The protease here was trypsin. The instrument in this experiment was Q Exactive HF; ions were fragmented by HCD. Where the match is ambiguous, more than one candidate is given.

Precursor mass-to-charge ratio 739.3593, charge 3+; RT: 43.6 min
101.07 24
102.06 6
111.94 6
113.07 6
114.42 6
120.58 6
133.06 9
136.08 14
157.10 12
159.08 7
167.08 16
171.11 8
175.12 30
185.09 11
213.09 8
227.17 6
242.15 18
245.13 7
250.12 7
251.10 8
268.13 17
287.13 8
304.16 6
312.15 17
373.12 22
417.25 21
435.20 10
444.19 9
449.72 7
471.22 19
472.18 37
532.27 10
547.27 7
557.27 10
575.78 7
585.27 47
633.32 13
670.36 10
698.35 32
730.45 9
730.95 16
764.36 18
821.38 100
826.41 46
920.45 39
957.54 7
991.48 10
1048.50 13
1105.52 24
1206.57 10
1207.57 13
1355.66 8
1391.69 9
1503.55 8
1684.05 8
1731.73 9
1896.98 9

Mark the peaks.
{"y(1)": 175.12, "y(2)": 304.16, "y(3)": 417.25, "y(4)": 532.27, "y(5)": 633.32, "y(6)": 764.36, "y(7)": 821.38, "y(8)": 920.45, "y(9)": 991.48, "y(10)": 1048.50, "y(11)": 1105.52, "y(12)": 1206.57, "b(3)": 373.12, "b(4)": 472.18, "b(5)": 585.27, "b(6)": 698.35, "b(7)": 826.41, "y(2)-NH3": 287.13, "b(12)-H2O": 1207.57, "a(4)": 444.19, "a(5)": 557.27, "a(6)": 670.36, "internal-VG": 157.10, "internal-TG": 159.08, "internal-PS-H2O": 167.08, "internal-AV": 171.11, "internal-PS": 185.09, "internal-PD": 213.09, "internal-II": 227.17, "internal-IQ": 242.15, "internal-PDV": 312.15, "internal-PSTGGA": 471.22, "immonium Q": 101.07}

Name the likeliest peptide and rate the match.
C(cam)PDVIIQPSTGGAVGMTDLER
Estimated probability: 99%

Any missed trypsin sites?
The peptide contains none.

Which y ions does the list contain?
y1, y2, y3, y4, y5, y6, y7, y8, y9, y10, y11 and y12.

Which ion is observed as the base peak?
Identity of m/z 821.38: y(7) - the last 7 residues (GMTDLER), charge 1+.

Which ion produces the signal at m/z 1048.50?
m/z 1048.50: y(10), the last 10 residues (GAVGMTDLER), charge 1+.